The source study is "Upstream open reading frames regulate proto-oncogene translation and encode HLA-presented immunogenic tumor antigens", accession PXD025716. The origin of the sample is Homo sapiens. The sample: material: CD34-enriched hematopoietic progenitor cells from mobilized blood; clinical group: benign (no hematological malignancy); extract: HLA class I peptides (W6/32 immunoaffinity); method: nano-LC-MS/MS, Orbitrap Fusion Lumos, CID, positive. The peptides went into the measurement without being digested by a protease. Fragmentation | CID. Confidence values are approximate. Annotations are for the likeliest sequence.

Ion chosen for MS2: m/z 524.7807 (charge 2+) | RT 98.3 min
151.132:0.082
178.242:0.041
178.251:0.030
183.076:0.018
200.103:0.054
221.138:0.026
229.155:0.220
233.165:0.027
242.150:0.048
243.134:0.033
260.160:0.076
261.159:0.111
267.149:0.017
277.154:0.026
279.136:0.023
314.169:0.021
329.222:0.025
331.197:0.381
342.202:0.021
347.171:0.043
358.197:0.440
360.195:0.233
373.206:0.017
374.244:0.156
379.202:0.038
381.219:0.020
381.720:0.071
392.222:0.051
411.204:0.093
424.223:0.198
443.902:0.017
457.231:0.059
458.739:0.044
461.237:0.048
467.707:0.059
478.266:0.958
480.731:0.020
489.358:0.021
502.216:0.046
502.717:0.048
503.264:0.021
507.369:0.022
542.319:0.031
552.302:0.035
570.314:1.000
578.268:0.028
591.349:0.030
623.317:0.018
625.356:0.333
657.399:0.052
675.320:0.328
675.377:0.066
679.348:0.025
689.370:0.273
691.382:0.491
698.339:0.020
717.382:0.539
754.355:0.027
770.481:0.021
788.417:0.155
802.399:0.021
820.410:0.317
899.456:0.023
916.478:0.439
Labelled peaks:
ion	m/z
y2+ +PI	229.155
y3+ +M	360.195
y5+ +SM	578.268
y6+ +P	675.320
b2+ +LF	261.159
b3+ +L	374.244
b6+ +PSM	689.370
b7+ +M	820.410
b7-H2O+	802.399
b8-H2O+	899.456
a2+	233.165
Leading candidate: LFLPSMMPI (prob. 0.99)
Mods: none
Molecular formula: C50H81N9O11S2
Theoretical neutral mass: 1047.5497 Da
Error: -2.7 ppm
Explained intensity: 21%
Backbone bonds with an ion: 5 of 8
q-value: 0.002
Protein's organism: Homo sapiens
Residues the ladder does not order: L1-F2, S5-M6, P8-I9
Apparently also in the isolation window: LLDDIFAQL, charge 2, m/z 524.29; its peaks: y2+ 260.160, y3+ 331.197, b3+ 342.202, b4+ 457.231, y4+ 478.266, b5+ 570.314, y5+ 591.349, b6+ 717.382, b7+ 788.417, b8+ 916.478